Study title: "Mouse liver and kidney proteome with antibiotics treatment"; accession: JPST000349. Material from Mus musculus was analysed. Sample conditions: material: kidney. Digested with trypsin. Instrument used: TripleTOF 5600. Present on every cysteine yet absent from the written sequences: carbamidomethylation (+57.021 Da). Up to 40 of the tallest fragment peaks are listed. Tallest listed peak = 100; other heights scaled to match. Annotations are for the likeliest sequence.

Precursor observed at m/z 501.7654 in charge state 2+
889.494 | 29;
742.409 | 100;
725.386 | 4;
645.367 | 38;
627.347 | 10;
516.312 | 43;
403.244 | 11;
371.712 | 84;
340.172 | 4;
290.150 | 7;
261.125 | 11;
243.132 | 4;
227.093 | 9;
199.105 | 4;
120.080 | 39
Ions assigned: y2 +DR = 290.150, y4 +LL = 516.312, y5 +E = 645.367, y6 +P = 742.409, y6^2 = 371.712, y7 +F = 889.494, b2 +[+42.0106]-AF = 261.125, y5-18 = 627.347, y6-17 = 725.386, b3-18 = 340.172, F immonium = 120.080
Likeliest peptide: [+42.0106]-AFPELLDR - 99%
Modified residues: acetylation on the N-terminus
Formula: C46H71N11O14
Calculated monoisotopic mass: 1001.5182 Da
Precursor mass error: -1.9 ppm
Matched intensity: 93%
Bond coverage: 5 of 7
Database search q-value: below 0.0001
From protein: Solute carrier family 22 member 12 (Slc22a12, Q8CFZ5)
Taxon: Mus musculus
Precursor neutral mass: 1001.516 Da